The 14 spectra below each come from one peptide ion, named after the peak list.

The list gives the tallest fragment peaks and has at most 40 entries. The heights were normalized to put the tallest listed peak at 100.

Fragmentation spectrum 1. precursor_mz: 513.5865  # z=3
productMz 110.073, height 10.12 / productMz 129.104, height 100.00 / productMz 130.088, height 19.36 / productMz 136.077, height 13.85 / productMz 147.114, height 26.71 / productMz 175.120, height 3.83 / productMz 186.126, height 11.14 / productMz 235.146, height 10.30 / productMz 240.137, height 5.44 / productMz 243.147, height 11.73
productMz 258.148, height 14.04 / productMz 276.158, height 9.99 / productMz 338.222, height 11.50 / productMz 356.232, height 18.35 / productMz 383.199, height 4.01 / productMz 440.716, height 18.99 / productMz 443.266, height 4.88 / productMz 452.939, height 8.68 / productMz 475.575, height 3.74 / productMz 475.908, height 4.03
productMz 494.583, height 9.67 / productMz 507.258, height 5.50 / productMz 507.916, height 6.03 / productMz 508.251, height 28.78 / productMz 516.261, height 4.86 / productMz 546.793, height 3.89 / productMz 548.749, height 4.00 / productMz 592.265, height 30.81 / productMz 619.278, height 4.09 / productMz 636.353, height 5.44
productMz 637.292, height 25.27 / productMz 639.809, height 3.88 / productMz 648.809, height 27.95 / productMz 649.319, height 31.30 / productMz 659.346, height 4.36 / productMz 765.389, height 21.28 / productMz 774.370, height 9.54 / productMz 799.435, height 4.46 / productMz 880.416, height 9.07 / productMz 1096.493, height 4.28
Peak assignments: 147.114 -> y1, 276.158 -> y2, 508.251 -> y4, 637.292 -> y5, 765.389 -> y6, 383.199 -> y6 2+, 880.416 -> y7, 440.716 -> y7 2+, 1096.493 -> y9, 548.749 -> y9 2+, 592.265 -> y10 2+, 648.809 -> y11 2+, 475.575 -> y12 3+, 494.583 -> y13 3+, 243.147 -> b3, 356.232 -> b4, 443.266 -> b5, 659.346 -> b7, 774.370 -> b8, 516.261 -> b10 2+, 129.104 -> y1-H2O, 130.088 -> y1-NH3, 258.148 -> y2-H2O, 619.278 -> y5-H2O, 639.809 -> y11-H2O 2+, 338.222 -> b4-H2O, 507.258 -> b10-H2O 2+, 507.916 -> prec-NH3 3+, 186.126 -> internal GK, 475.908 -> y12 3+ iso1
Best hit: GGKLSSEDKETMEK
Reliability: secure
Precursor mass error: +5.4 ppm
Bond coverage: 11 of 13
Species: Homo sapiens
Observed mass: 1537.738 Da

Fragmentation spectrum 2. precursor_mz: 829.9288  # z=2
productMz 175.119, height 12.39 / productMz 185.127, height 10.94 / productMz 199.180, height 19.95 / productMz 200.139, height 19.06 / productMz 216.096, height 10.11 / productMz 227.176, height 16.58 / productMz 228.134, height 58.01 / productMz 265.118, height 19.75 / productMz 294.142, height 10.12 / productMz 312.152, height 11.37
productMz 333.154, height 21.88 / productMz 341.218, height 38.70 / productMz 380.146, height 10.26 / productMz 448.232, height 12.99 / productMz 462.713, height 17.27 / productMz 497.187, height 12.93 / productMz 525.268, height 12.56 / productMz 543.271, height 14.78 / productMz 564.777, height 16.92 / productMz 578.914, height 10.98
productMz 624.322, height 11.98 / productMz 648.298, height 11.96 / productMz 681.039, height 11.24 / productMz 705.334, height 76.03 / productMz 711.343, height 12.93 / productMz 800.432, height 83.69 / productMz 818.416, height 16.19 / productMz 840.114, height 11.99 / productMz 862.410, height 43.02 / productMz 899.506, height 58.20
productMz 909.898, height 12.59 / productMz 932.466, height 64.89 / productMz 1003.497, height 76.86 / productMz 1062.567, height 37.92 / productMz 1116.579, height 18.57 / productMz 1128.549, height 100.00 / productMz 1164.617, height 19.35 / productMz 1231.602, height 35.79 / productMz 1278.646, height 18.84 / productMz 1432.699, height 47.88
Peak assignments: 175.119 -> y1, 448.232 -> y3, 705.334 -> y6, 818.416 -> y7, 932.466 -> y8, 1003.497 -> y9, 1116.579 -> y10, 1231.602 -> y11, 1432.699 -> y13, 227.176 -> b2, 341.218 -> b3, 543.271 -> b5, 525.268 -> b5-H2O, 199.180 -> a2, 185.127 -> internal LA, 200.139 -> internal LN-CO, 228.134 -> internal LN
Best hit: ILNSDLANLGAEC[Carbamidomethyl]LR
Reliability: secure
Precursor mass error: -1.6 ppm
Bond coverage: 10 of 14
Species: Homo sapiens
Observed mass: 1657.843 Da

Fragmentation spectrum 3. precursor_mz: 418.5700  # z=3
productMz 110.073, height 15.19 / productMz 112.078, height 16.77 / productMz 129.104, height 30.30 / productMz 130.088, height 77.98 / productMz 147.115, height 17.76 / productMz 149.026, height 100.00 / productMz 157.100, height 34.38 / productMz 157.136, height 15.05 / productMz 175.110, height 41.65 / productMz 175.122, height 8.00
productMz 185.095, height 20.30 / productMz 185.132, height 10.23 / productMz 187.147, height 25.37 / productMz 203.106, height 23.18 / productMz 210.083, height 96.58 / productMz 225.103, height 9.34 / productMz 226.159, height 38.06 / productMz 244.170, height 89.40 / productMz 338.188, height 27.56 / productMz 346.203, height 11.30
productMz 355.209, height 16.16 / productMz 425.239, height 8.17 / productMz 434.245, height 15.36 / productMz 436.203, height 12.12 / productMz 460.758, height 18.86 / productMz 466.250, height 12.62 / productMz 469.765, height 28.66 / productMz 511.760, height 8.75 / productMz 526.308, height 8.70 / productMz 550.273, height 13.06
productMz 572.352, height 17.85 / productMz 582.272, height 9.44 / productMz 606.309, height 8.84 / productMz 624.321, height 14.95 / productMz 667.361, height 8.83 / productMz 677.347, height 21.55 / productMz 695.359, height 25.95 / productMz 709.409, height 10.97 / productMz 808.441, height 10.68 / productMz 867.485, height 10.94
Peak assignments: 147.115 -> y1, 244.170 -> y2, 572.352 -> y5, 709.409 -> y6, 355.209 -> y6 2+, 867.485 -> y8, 434.245 -> y8 2+, 469.765 -> y9 2+, 526.308 -> y10 2+, 203.106 -> b2, 129.104 -> y1-H2O, 130.088 -> y1-NH3, 226.159 -> y2-H2O, 346.203 -> y6-H2O 2+, 425.239 -> y8-H2O 2+, 460.758 -> y9-H2O 2+, 185.095 -> b2-H2O, 175.110 -> a2, 157.136 -> internal LA-CO, 185.132 -> internal LA, 466.250 -> internal HTNI, 110.073 -> immonium H
Best hit: TTLAGTHTNIPK
Reliability: secure
Precursor mass error: +8.5 ppm
Bond coverage: 7 of 11
Species: Homo sapiens
Observed mass: 1252.688 Da

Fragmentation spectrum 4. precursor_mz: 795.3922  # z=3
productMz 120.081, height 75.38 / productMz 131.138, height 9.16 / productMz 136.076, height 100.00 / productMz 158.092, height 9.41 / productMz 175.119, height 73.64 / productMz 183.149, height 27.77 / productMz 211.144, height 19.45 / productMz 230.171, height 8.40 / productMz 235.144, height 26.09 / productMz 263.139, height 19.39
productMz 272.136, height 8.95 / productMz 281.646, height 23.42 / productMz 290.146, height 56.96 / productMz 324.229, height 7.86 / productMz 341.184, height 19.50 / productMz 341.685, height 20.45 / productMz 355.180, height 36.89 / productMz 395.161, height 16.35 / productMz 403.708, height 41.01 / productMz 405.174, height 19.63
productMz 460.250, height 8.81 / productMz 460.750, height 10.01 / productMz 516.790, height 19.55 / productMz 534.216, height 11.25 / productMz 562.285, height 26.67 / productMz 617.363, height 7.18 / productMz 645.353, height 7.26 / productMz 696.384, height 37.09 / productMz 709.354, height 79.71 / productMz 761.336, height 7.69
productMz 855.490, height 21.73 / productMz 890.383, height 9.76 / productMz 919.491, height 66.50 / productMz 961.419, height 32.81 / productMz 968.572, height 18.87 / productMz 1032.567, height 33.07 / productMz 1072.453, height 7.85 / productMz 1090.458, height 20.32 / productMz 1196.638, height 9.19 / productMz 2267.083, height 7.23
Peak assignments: 175.119 -> y1, 290.146 -> y2, 405.174 -> y3, 534.216 -> y4, 761.336 -> y6, 890.383 -> y7, 961.419 -> y8, 1090.458 -> y9, 1032.567 -> b9, 516.790 -> b9 2+, 158.092 -> y1-NH3, 272.136 -> y2-H2O, 1072.453 -> y9-H2O, 341.184 -> b3-NH3, 183.149 -> internal PL-CO, 211.144 -> internal PL, 235.144 -> internal YV-CO, 263.139 -> internal YV, 324.229 -> internal PLI, 120.081 -> immonium F, 136.076 -> immonium Y
Best hit: TKQM[Oxidation]GFPLIYVEAEQVEDDR
Reliability: probable
Precursor mass error: +7.6 ppm
Bond coverage: 9 of 19
Species: Homo sapiens
Observed mass: 2383.155 Da

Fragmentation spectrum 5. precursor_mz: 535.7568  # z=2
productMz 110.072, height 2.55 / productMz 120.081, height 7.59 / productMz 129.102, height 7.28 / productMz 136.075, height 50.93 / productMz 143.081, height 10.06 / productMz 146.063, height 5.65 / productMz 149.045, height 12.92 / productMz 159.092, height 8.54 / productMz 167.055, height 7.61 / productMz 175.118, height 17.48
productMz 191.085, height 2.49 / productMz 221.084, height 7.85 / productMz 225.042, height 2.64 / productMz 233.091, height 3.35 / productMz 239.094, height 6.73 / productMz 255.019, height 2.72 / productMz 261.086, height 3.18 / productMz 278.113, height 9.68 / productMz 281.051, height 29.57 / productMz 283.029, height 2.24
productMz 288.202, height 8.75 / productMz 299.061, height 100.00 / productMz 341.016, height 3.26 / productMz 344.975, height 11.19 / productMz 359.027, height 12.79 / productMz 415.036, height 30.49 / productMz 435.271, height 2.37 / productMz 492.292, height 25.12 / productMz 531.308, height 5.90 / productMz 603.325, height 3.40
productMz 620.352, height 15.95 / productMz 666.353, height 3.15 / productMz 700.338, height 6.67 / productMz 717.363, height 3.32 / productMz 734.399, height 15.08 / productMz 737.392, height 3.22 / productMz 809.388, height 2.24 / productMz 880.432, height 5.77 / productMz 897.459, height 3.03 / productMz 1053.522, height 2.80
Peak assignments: 175.118 -> y1, 288.202 -> y2, 435.271 -> y3, 492.292 -> y4, 620.352 -> y5, 734.399 -> y6, 897.459 -> y7, 603.325 -> y5-NH3, 717.363 -> y6-NH3, 880.432 -> y7-NH3, 146.063 -> a1, 120.081 -> immonium F, 136.075 -> immonium Y
Best hit: [Acetyl]-MYNQGFIR
Reliability: secure
Precursor mass error: -2.3 ppm
Bond coverage: 7 of 7
Species: Homo sapiens
Observed mass: 1069.499 Da

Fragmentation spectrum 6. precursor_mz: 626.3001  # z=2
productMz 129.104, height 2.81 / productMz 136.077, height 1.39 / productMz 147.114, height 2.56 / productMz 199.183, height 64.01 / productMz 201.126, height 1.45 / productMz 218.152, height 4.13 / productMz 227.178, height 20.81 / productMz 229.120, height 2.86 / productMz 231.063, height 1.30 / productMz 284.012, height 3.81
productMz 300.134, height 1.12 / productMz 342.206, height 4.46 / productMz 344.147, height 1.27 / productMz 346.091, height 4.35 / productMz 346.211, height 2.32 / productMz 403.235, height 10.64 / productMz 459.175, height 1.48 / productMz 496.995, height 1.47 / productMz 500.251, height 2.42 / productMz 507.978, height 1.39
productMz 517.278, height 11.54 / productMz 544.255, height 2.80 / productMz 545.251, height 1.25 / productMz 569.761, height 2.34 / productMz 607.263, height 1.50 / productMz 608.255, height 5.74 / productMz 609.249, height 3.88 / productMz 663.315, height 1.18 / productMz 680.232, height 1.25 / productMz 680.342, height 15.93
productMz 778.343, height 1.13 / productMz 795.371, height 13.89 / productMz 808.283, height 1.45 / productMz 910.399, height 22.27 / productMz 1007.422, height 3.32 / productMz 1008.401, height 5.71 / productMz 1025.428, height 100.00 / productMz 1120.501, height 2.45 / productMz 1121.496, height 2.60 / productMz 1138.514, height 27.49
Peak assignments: 147.114 -> y1, 218.152 -> y2, 346.211 -> y3, 403.235 -> y4, 517.278 -> y5, 680.342 -> y6, 795.371 -> y7, 910.399 -> y8, 1025.428 -> y9, 1138.514 -> y10, 569.761 -> y10 2+, 227.178 -> b2, 342.206 -> b3, 129.104 -> y1-H2O, 201.126 -> y2-NH3, 500.251 -> y5-NH3, 663.315 -> y6-NH3, 778.343 -> y7-NH3, 1007.422 -> y9-H2O, 1008.401 -> y9-NH3, 1120.501 -> y10-H2O, 199.183 -> a2, 229.120 -> internal LD, 231.063 -> internal DD, 300.134 -> internal NGQ, 344.147 -> internal LDD, 346.091 -> internal DDD, 459.175 -> internal LDDD, 136.077 -> immonium Y, 1121.496 -> y10-H2O iso1
Best hit: ILDDDYNGQAK
Reliability: secure
Precursor mass error: +6.2 ppm
Bond coverage: 10 of 10
Species: Homo sapiens
Observed mass: 1250.586 Da

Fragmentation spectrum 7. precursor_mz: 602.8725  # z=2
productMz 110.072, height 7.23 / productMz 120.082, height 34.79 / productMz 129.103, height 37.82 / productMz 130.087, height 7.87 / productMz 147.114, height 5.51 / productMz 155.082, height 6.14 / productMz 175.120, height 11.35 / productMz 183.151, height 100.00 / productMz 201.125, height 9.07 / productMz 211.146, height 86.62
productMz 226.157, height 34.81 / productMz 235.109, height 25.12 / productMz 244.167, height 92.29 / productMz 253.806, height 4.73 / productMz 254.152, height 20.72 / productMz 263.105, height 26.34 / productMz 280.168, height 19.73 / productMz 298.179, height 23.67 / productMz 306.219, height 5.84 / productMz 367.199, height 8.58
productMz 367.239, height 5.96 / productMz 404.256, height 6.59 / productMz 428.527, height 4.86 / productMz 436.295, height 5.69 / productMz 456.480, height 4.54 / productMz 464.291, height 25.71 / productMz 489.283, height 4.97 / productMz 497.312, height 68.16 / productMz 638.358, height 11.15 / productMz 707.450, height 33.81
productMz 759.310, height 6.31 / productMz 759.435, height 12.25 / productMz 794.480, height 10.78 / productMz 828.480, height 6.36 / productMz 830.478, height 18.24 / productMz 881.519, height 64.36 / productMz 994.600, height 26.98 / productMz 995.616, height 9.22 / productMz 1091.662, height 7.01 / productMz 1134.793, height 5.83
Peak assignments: 147.114 -> y1, 244.167 -> y2, 497.312 -> y5, 707.450 -> y7, 794.480 -> y8, 881.519 -> y9, 994.600 -> y10, 1091.662 -> y11, 211.146 -> b2, 129.103 -> y1-H2O, 130.087 -> y1-NH3, 226.157 -> y2-H2O, 306.219 -> b3-H2O, 183.151 -> a2, 155.082 -> internal PG, 201.125 -> internal LS, 254.152 -> internal PGV, 280.168 -> internal PLS-H2O, 298.179 -> internal PLS, 367.239 -> internal LPGV, 464.291 -> internal PLPGV
Best hit: IPLSSPLPGVPK
Reliability: secure
Precursor mass error: +6.4 ppm
Bond coverage: 8 of 11
Species: Homo sapiens
Observed mass: 1203.730 Da

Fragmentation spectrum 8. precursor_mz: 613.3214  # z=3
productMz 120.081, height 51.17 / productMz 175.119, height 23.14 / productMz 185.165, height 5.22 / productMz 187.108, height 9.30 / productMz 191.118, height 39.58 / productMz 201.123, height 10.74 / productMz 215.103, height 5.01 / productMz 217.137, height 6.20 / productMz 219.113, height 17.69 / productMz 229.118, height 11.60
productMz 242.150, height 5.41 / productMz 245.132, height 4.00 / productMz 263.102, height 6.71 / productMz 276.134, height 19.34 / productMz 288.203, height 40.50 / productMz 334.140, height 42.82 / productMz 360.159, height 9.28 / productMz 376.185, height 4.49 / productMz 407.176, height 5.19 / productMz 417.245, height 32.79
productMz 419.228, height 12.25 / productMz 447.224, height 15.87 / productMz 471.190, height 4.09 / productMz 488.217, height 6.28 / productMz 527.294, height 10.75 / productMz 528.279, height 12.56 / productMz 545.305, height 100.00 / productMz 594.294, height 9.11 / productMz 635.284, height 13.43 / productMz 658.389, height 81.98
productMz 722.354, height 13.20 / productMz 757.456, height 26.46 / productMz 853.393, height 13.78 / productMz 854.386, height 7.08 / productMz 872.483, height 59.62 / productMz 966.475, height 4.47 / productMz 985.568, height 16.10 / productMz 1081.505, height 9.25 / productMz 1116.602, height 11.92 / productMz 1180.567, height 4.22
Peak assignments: 175.119 -> y1, 288.203 -> y2, 417.245 -> y3, 545.305 -> y4, 658.389 -> y5, 757.456 -> y6, 872.483 -> y7, 985.568 -> y8, 1116.602 -> y9, 219.113 -> b2, 334.140 -> b3, 447.224 -> b4, 594.294 -> b5, 722.354 -> b6, 853.393 -> b7, 966.475 -> b8, 1081.505 -> b9, 1180.567 -> b10, 527.294 -> y4-H2O, 528.279 -> y4-NH3, 191.118 -> a2, 419.228 -> a4, 187.108 -> internal DV-CO, 201.123 -> internal DI-CO, 215.103 -> internal DV, 217.137 -> internal ML-CO, 229.118 -> internal DI, 242.150 -> internal LQ, 245.132 -> internal ML, 263.102 -> internal FD, 276.134 -> internal FQ, 360.159 -> internal MLD, 376.185 -> internal FDI, 407.176 -> internal FQM, 488.217 -> internal QMLD, 120.081 -> immonium F
Best hit: AFDIFQMLDVLQELR
Reliability: secure
Precursor mass error: -1.1 ppm
Bond coverage: 13 of 14
Species: Homo sapiens
Observed mass: 1836.942 Da

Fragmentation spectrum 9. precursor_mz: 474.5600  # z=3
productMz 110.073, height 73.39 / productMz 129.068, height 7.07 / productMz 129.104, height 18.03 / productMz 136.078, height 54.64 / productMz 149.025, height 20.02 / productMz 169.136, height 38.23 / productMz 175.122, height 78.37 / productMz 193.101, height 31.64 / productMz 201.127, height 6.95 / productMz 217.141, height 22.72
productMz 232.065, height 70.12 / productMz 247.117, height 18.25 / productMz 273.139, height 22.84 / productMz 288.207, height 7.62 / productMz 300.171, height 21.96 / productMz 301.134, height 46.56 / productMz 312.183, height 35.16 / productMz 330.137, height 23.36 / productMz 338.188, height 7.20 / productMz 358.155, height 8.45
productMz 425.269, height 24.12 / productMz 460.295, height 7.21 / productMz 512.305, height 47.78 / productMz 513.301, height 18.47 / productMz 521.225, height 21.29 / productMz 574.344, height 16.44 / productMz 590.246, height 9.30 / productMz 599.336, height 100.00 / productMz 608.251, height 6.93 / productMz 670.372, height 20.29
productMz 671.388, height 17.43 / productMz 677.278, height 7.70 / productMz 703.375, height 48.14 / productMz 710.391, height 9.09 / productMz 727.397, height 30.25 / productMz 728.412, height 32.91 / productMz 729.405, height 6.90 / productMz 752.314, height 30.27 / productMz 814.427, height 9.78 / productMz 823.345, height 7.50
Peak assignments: 175.122 -> y1, 312.183 -> y2, 425.269 -> y3, 512.305 -> y4, 599.336 -> y5, 300.171 -> y5 2+, 670.372 -> y6, 727.397 -> y7, 814.427 -> y8, 301.134 -> b2, 358.155 -> b3, 521.225 -> b4, 608.251 -> b5, 752.314 -> b7, 823.345 -> b8, 590.246 -> b5-H2O, 677.278 -> b6-H2O, 273.139 -> a2, 129.068 -> internal GA, 201.127 -> internal SL, 338.188 -> internal SLH, 110.073 -> immonium H, 136.078 -> immonium Y
Best hit: HYGYSSGASSLHR
Reliability: secure
Precursor mass error: +6.9 ppm
Bond coverage: 11 of 12
Species: Homo sapiens
Observed mass: 1420.658 Da

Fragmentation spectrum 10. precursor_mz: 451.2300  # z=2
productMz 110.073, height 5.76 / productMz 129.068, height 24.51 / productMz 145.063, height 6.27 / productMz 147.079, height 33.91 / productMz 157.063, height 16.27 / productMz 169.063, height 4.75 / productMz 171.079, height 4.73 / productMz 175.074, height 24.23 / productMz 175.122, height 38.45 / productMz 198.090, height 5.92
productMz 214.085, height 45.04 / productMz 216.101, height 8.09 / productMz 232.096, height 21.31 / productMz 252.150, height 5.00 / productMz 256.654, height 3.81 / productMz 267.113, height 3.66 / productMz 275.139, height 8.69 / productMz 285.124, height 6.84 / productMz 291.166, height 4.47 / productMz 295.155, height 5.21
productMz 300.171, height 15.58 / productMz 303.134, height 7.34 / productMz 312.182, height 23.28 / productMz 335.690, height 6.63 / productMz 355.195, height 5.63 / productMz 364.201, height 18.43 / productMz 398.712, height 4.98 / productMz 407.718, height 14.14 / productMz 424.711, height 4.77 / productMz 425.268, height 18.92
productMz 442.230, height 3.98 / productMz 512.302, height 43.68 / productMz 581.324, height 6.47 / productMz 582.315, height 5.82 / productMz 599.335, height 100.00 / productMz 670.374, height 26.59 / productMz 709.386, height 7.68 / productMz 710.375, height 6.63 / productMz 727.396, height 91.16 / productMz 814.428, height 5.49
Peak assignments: 175.122 -> y1, 312.182 -> y2, 425.268 -> y3, 512.302 -> y4, 256.654 -> y4 2+, 599.335 -> y5, 300.171 -> y5 2+, 670.374 -> y6, 335.690 -> y6 2+, 727.396 -> y7, 364.201 -> y7 2+, 814.428 -> y8, 407.718 -> y8 2+, 175.074 -> b2, 232.096 -> b3, 303.134 -> b4, 295.155 -> y2-NH3, 581.324 -> y5-H2O, 291.166 -> y5-H2O 2+, 709.386 -> y7-H2O, 710.375 -> y7-NH3, 355.195 -> y7-H2O 2+, 398.712 -> y8-H2O 2+, 157.063 -> b2-H2O, 214.085 -> b3-H2O, 285.124 -> b4-H2O, 147.079 -> a2, 275.139 -> a4, 442.230 -> prec-H2O 2+, 129.068 -> internal GA, 145.063 -> internal SG, 198.090 -> internal SGA-H2O, 216.101 -> internal SGA, 110.073 -> immonium H
Best hit: SSGASSLHR
Reliability: secure
Precursor mass error: +4.5 ppm
Bond coverage: 8 of 8
Species: Homo sapiens
Observed mass: 900.445 Da

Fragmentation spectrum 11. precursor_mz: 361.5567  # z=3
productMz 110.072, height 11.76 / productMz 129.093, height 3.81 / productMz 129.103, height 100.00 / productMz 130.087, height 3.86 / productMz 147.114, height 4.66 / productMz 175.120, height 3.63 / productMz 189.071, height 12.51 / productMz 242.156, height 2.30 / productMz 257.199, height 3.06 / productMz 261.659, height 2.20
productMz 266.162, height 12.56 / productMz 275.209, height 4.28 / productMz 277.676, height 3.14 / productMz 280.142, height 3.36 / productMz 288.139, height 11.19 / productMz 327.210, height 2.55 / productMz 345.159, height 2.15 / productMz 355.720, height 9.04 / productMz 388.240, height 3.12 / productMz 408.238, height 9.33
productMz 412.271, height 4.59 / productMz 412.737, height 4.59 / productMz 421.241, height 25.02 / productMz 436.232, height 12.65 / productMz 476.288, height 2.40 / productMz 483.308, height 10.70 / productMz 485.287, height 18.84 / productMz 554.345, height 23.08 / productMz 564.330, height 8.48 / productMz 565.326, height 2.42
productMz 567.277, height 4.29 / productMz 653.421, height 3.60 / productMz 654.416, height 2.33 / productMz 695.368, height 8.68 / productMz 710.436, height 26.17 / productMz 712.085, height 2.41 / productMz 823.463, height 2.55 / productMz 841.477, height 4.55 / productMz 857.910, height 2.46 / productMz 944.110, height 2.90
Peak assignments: 147.114 -> y1, 275.209 -> y2, 412.271 -> y3, 483.308 -> y4, 242.156 -> y4 2+, 554.345 -> y5, 277.676 -> y5 2+, 653.421 -> y6, 327.210 -> y6 2+, 710.436 -> y7, 355.720 -> y7 2+, 841.477 -> y8, 421.241 -> y8 2+, 485.287 -> y9 2+, 129.103 -> y1-H2O, 130.087 -> y1-NH3, 257.199 -> y2-H2O, 189.071 -> internal MG, 266.162 -> internal HK, 280.142 -> internal AAH, 288.139 -> internal MGV, 408.238 -> internal AAHK, 110.072 -> immonium H
Best hit: IKMGVAAHKK
Reliability: secure
Precursor mass error: +4.8 ppm
Bond coverage: 9 of 9
Species: Homo sapiens
Observed mass: 1081.648 Da

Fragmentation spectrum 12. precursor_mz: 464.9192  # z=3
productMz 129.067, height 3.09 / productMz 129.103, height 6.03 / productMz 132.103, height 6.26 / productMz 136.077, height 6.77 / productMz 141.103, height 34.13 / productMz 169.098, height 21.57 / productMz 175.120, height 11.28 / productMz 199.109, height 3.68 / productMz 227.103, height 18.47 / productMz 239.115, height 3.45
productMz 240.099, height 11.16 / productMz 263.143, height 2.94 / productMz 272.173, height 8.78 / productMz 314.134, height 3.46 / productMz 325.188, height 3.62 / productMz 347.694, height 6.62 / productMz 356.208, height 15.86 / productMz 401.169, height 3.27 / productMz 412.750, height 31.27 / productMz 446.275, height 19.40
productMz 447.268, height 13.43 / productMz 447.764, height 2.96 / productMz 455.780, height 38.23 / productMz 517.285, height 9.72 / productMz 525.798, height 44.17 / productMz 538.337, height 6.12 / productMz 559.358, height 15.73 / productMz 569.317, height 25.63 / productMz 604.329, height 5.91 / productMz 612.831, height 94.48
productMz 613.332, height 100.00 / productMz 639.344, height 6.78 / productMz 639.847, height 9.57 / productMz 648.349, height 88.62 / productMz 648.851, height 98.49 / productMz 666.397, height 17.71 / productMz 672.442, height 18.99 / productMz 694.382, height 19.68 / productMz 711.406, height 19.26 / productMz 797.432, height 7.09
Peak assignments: 175.120 -> y1, 272.173 -> y2, 711.406 -> y5, 356.208 -> y5 2+, 412.750 -> y6 2+, 525.798 -> y8 2+, 569.317 -> y9 2+, 612.831 -> y10 2+, 648.349 -> y11 2+, 169.098 -> b2, 694.382 -> y5-NH3, 347.694 -> y5-NH3 2+, 517.285 -> y8-NH3 2+, 639.344 -> y11-H2O 2+, 141.103 -> a2, 199.109 -> internal PE-CO, 227.103 -> internal PE, 314.134 -> internal SPE, 401.169 -> internal SSPE, 613.332 -> y10 2+ iso1, 639.847 -> y11-H2O 2+ iso1, 648.851 -> y11 2+ iso1
Best hit: PASSPELPWRPR
Reliability: secure
Precursor mass error: +3.4 ppm
Bond coverage: 8 of 11
Species: Homo sapiens
Observed mass: 1391.736 Da

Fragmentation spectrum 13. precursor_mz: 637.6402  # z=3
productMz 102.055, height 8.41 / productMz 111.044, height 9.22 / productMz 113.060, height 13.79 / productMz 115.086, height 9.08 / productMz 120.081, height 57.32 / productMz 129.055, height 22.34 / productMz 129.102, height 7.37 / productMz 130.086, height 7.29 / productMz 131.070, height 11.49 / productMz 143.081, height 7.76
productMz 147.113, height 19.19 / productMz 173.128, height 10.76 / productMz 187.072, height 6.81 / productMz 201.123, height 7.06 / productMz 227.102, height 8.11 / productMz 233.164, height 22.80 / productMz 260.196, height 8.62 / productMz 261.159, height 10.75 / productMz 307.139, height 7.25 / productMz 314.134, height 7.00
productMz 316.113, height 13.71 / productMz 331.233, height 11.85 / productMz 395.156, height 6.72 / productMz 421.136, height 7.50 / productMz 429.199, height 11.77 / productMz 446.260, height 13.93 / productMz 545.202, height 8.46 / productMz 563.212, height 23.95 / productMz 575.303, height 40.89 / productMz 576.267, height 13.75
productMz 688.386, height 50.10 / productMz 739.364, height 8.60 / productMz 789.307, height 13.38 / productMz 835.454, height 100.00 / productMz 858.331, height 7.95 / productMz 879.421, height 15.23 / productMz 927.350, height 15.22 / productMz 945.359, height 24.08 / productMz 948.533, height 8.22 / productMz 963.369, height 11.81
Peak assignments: 147.113 -> y1, 260.196 -> y2, 331.233 -> y3, 446.260 -> y4, 575.303 -> y5, 688.386 -> y6, 835.454 -> y7, 948.533 -> y8, 143.081 -> b2, 563.212 -> b6, 789.307 -> b8, 963.369 -> b10, 129.102 -> y1-H2O, 130.086 -> y1-NH3, 545.202 -> b6-H2O, 858.331 -> b9-H2O, 945.359 -> b10-H2O, 115.086 -> a2, 173.128 -> internal SI-CO, 187.072 -> internal DA, 201.123 -> internal SI, 227.102 -> internal PE, 233.164 -> internal IF-CO, 261.159 -> internal IF, 314.134 -> internal PES, 316.113 -> internal EDA, 421.136 -> internal GTM[Oxidation]D, 429.199 -> internal IEDA, 102.055 -> immonium E, 120.081 -> immonium F
Best hit: AAGTM[Oxidation]DPESSIFIEDAIK
Reliability: secure
Precursor mass error: +0.4 ppm
Bond coverage: 11 of 17
Species: Homo sapiens
Observed mass: 1909.899 Da

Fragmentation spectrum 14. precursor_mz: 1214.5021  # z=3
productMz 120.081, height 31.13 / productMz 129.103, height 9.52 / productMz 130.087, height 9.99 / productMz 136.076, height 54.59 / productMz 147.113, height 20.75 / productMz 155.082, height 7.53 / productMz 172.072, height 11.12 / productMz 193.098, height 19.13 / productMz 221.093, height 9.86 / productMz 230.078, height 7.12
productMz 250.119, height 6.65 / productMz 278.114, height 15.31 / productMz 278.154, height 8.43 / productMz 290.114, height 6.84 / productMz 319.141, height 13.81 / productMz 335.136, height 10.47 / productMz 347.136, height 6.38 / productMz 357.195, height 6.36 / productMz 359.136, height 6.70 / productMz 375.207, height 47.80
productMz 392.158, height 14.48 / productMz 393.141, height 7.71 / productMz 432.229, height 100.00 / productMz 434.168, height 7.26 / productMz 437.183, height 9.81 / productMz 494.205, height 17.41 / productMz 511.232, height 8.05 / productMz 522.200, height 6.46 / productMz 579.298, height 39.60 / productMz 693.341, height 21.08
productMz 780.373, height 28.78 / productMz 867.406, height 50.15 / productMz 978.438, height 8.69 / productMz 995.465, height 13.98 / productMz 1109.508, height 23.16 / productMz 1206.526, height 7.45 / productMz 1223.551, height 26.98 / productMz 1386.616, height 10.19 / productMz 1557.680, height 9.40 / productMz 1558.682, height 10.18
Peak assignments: 147.113 -> y1, 278.154 -> y2, 375.207 -> y3, 432.229 -> y4, 579.298 -> y5, 693.341 -> y6, 780.373 -> y7, 867.406 -> y8, 995.465 -> y9, 1109.508 -> y10, 1223.551 -> y11, 1386.616 -> y12, 1557.680 -> y14, 221.093 -> b2, 335.136 -> b3, 392.158 -> b4, 129.103 -> y1-H2O, 130.087 -> y1-NH3, 357.195 -> y3-H2O, 978.438 -> y9-NH3, 1206.526 -> y11-NH3, 522.200 -> b5-NH3, 193.098 -> a2, 155.082 -> internal GP, 172.072 -> internal NG, 230.078 -> internal ND, 250.119 -> internal YN-CO, 278.114 -> internal YN, 319.141 -> internal NGF, 393.141 -> internal YND, 434.168 -> internal FGND, 120.081 -> immonium F, 136.076 -> immonium Y, 1558.682 -> y14 iso1
Best hit: GYNGFGNDGSNFGGGGSYNDFGNYNNQSSNFGPMK
Reliability: probable
Precursor mass error: +6.4 ppm
Bond coverage: 16 of 34
Observed mass: 3640.484 Da

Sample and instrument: The biological source of the sample is Homo sapiens. Method used for fragmentation: HCD.